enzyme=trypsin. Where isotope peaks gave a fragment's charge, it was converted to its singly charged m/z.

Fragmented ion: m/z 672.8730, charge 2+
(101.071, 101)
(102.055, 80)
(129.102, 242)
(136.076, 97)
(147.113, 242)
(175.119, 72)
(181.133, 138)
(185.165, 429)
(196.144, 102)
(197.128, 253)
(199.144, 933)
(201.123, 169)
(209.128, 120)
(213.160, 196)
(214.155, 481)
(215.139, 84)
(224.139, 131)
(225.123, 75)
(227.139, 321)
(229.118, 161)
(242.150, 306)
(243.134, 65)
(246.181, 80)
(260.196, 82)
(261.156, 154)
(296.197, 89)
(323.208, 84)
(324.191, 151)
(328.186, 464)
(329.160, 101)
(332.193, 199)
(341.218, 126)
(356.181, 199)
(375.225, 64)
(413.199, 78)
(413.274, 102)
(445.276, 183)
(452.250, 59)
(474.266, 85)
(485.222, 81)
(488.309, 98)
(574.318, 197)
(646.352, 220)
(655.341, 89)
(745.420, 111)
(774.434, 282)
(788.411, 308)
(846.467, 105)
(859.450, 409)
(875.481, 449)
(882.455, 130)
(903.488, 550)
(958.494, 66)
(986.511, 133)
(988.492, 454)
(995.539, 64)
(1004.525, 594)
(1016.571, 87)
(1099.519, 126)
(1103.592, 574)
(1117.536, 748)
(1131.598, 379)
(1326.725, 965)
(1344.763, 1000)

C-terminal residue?
K, lysine.

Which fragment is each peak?
| m/z | ion |
|---|---|
| 147.11 | y1 +K |
| 261.16 | y2 +N |
| 332.19 | y3 +A |
| 445.28 | y4 +I |
| 574.32 | y5 +E |
| 774.43 | y7 +TV |
| 875.48 | y8 +T |
| 1004.53 | y9 +E |
| 1103.59 | y10 +V |
| 242.15 | b2 +QL |
| 341.22 | b3 +V |
| 129.10 | y1-H2O |
| 986.51 | y9-H2O |
| 224.14 | b2-H2O |
| 225.12 | b2-NH3 |
| 323.21 | b3-H2O |
| 324.19 | b3-NH3 |
| 452.25 | b4-H2O |
| 882.46 | b8-H2O |
| 995.54 | b9-H2O |
| 101.07 | a1 |
| 214.16 | a2 |
| 102.06 | immonium E |

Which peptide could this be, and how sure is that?
QLVETTVEIANK
Estimated confidence: very high, 99%
Next best: -

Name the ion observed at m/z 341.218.
The ion b3 gives the peak at m/z 341.218; it corresponds to the first 3 residues (QLV), charge 1+.

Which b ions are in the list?
b2 and b3.

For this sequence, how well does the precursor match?
The theoretical value, m/z 672.8721, yields a relative error of +1.3 ppm.